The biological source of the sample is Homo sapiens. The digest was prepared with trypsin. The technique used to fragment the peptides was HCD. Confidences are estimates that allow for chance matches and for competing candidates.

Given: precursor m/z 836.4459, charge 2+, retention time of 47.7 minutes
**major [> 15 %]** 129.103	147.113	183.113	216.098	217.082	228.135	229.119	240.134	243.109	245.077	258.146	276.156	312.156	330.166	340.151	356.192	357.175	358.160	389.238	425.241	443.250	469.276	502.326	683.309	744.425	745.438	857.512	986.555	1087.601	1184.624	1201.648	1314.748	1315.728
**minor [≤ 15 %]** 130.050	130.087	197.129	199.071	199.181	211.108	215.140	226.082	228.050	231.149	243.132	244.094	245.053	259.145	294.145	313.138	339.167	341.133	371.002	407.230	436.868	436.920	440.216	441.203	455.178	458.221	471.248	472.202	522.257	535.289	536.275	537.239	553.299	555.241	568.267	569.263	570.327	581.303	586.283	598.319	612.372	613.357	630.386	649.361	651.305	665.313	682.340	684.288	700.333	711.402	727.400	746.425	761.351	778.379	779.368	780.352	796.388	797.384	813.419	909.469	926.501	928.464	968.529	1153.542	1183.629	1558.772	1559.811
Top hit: IN[+0.9840]EINTEINQLIEK
Confidence: near certain, 98%
Modified residues: deamidation on N2; Formula: C72H122N18O27; Protein match: Intraflagellar transport protein 81 homolog (IFT81, Q8WYA0); Precursor neutral mass: 1670.877 Da; Order taken from the database: I1-N2
Fragment assignments: 129.10 -> y1-H2O, 130.09 -> y1-NH3, 147.11 -> y1, 211.11 -> b2-H2O, 215.14 -> int EI-CO, 216.10 -> int NT, 217.08 -> int N[+0.9840]E-CO, 228.14 -> int IN, 229.12 -> b2, 243.11 -> int NQ, 243.13 -> int EI, 245.08 -> int N[+0.9840]E, 258.15 -> y2-H2O, 276.16 -> y2, 330.17 -> a3, 339.17 -> int EIN-H2O, 340.15 -> b3-H2O, 341.13 -> b3-NH3, 356.19 -> int INQ, 357.18 -> int EIN, 358.16 -> b3, 389.24 -> y3, 443.25 -> a4, 469.28 -> int INQL, 471.25 -> b4, 472.20 -> int N[+0.9840]EIN, 502.33 -> y4, 568.27 -> b5-NH3, 612.37 -> y5-H2O, 613.36 -> y5-NH3, 630.39 -> y5, 649.36 -> y11-NH3++, 727.40 -> y6-NH3, 744.43 -> y6, 857.51 -> y7, 928.46 -> b8, 986.56 -> y8, 1087.60 -> y9, 1153.54 -> b10-NH3, 1183.63 -> y10-H2O, 1184.62 -> y10-NH3, 1201.65 -> y10